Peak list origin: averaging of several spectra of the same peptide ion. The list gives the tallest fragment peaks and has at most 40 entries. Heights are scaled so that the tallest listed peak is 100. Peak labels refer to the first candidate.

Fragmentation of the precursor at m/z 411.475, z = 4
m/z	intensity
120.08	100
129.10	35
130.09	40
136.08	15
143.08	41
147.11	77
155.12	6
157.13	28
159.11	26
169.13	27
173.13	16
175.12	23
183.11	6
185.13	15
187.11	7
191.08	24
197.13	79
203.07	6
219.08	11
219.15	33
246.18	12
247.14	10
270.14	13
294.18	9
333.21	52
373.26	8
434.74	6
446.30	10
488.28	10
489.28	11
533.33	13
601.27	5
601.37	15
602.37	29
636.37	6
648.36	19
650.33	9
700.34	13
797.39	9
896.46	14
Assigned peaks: 120.08 is imm. F, 129.10 is y_1-H2O, 130.09 is y_1-NH3, 147.11 is y_1, 159.11 is SV-CO internal, 169.13 is PV-CO internal, 187.11 is SV internal, 197.13 is PV internal, 203.07 is DS internal, 219.15 is a_2, 246.18 is y_2, 247.14 is b_2, 333.21 is y_3, 446.30 is y_4, 533.33 is y_5, 648.36 is y_6, 700.34 is b_6, 797.39 is b_7, 896.46 is b_8
Peptide matches:
1) VFQTHSPVVDSISVK 0.99
Calculated mass: 1641.8726 Da
Share of listed intensity explained: 66%
Backbone bonds with an ion: 10 of 14
Organism: Escherichia coli
Order taken from the database: V1-F2, Q3-S6

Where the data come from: The material is from Escherichia coli. Fragmentation was carried out by HCD.